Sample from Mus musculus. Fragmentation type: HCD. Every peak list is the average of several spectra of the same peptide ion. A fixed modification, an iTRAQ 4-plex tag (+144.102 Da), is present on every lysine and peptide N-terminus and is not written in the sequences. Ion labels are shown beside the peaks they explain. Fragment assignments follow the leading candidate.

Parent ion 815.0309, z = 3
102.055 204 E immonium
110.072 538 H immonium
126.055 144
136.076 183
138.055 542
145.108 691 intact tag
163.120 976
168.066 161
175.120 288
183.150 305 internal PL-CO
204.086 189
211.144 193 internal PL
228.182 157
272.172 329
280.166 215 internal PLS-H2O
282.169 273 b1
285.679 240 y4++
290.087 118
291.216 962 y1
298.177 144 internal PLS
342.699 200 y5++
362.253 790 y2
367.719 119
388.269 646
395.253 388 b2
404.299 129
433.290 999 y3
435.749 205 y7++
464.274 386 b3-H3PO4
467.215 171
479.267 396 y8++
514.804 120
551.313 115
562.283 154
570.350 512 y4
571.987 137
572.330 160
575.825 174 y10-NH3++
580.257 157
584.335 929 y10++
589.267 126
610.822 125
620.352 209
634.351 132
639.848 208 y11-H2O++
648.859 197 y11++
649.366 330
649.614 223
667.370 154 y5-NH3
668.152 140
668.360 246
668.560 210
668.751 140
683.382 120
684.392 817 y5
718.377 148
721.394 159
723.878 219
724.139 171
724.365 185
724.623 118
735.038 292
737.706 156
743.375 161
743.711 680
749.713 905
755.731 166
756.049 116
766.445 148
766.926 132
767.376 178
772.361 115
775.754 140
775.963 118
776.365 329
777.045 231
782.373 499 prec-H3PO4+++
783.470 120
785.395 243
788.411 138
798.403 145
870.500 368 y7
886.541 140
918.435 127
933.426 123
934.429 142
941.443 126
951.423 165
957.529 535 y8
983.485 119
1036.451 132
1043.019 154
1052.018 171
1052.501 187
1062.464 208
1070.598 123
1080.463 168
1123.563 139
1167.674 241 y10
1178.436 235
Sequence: HLS[Phospho]STS[Phospho]DDEPLSSVNHAAK (0.35); HLSS[Phospho]TS[Phospho]DDEPLSSVNHAAK (0.30); HLSST[Phospho]S[Phospho]DDEPLSSVNHAAK (0.15); HLSS[Phospho]T[Phospho]SDDEPLSSVNHAAK (0.10)
Positional isomers that this scan does not fully resolve.
Protein's organism: Mus musculus